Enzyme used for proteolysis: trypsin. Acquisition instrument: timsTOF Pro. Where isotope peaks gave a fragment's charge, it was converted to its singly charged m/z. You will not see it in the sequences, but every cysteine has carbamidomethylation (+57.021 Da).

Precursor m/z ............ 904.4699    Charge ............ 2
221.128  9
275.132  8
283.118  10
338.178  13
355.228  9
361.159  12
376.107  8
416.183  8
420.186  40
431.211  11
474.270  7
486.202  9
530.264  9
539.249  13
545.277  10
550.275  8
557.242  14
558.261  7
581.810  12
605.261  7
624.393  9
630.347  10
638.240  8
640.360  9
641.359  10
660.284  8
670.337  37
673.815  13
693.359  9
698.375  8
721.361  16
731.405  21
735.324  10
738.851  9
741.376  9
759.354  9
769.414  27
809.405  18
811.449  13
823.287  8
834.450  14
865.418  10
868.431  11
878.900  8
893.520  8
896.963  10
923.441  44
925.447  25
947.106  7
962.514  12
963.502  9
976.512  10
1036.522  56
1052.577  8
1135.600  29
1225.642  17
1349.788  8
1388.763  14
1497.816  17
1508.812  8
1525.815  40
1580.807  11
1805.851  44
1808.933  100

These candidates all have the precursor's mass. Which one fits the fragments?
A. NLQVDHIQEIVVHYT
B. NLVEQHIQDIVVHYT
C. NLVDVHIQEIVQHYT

B, namely NLVEQHIQDIVVHYT. Tally of matched b and y ions: 5 for A, 9 for B and 5 for C.

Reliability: 0.99
Fragment assignments: y3 420.19 | y6 731.41 | y12(2+) 741.38 | y13 1580.81 | b6 721.36 | b7 834.45 | b8 962.51 | b12 1388.76 | b13 1525.82 | b9-18(2+) 530.26 | b13-17 1508.81 | a13 1497.82